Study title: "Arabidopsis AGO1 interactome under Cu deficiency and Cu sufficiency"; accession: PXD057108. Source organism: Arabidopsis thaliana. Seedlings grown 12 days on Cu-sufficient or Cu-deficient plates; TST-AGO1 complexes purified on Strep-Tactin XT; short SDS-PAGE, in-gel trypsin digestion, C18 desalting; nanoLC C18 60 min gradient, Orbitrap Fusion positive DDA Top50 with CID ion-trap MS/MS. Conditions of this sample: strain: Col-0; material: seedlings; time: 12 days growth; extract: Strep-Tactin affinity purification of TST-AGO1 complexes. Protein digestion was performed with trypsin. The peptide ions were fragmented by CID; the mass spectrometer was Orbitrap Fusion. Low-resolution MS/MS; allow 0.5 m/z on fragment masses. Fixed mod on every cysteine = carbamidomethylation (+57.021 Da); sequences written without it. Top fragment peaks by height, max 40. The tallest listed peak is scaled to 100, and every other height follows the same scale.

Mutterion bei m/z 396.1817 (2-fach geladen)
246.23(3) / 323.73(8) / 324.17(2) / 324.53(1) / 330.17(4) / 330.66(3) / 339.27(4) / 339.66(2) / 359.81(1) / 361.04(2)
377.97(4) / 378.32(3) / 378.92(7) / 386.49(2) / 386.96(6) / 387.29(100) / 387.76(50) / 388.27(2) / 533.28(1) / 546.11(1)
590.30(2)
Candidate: GGSGGDDVK
Posterior probability: 0.99
Chemical formula: C30H50N10O15
Monoisotopic mass: 790.3457 Da
Mass error: +4.0 ppm
Explained intensity: 53%
Bonds covered: 2 of 8
Neutral mass: 790.349 Da
Order not fixed by the main ion series: S3-D7, V8-K9
Annotated peaks:
| m/z | ion |
|---|---|
| 246.23 | y2 |
| 330.17 | y7-H2O 2+ |
| 339.27 | y7 2+ |
| 387.29 | prec-H2O 2+ |